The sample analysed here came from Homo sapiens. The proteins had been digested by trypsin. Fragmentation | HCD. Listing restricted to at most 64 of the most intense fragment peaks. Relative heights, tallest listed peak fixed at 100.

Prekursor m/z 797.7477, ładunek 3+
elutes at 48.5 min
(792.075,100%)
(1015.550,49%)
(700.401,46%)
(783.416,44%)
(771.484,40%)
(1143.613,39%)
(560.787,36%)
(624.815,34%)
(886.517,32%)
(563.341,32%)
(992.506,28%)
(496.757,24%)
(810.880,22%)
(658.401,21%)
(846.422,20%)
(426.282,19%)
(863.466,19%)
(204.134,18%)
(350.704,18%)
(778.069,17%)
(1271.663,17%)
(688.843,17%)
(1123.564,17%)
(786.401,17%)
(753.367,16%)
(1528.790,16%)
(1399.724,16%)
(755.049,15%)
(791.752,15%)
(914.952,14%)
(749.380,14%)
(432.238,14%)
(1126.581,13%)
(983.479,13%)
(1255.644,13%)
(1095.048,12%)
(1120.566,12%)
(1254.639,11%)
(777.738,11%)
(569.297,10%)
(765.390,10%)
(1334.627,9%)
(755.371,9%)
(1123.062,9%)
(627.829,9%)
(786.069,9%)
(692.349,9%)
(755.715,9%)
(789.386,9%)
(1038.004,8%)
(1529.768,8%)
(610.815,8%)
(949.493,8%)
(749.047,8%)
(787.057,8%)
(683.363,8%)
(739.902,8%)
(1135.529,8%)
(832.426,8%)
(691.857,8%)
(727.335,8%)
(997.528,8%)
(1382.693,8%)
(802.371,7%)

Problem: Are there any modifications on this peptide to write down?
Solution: Yes, modified as follows: carbamylation on the N-terminus.

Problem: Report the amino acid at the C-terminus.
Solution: It is lysine (K).

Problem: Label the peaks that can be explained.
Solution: y2 at 204.13; b5++ at 350.70; b3 at 426.28; b6++ at 432.24; b7++ at 496.76; b8++ at 560.79; b4 at 563.34; b9++ at 624.82; y11-NH3++ at 627.83; y6 at 658.40; b10++ at 688.84; y12-NH3++ at 691.86; b5 at 700.40; b11++ at 753.37; y7 at 771.48; prec-H2O+++ at 791.75; prec-NH3+++ at 792.08; b12-NH3++ at 802.37; b12++ at 810.88; y14++ at 846.42; b6 at 863.47; y8 at 886.52; y15++ at 914.95; y16++ at 983.48; b7 at 992.51; y9 at 1015.55; b16++ at 1038.00; b8 at 1120.57; b18++ at 1123.06; b18++ iso1 at 1123.56; y10-NH3 at 1126.58; y10 at 1143.61; y11-NH3 at 1254.64; y11-NH3 iso1 at 1255.64; y11 at 1271.66; y12-NH3 at 1382.69; y12 at 1399.72

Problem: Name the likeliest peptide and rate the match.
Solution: {"(+43.01)-LLRHHYEQQQEDLARNLGK": "confident, 99%"}

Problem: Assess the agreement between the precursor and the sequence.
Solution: Compared with the calculated m/z (797.7474), the error amounts to +0.4 ppm.

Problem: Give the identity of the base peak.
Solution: The m/z 792.075 peak is prec-NH3+++, meaning the whole peptide after loss of ammonia.

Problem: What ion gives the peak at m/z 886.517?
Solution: m/z 886.517 is identified as y8, representing the last 8 residues (DLARNLGK), charge 1+.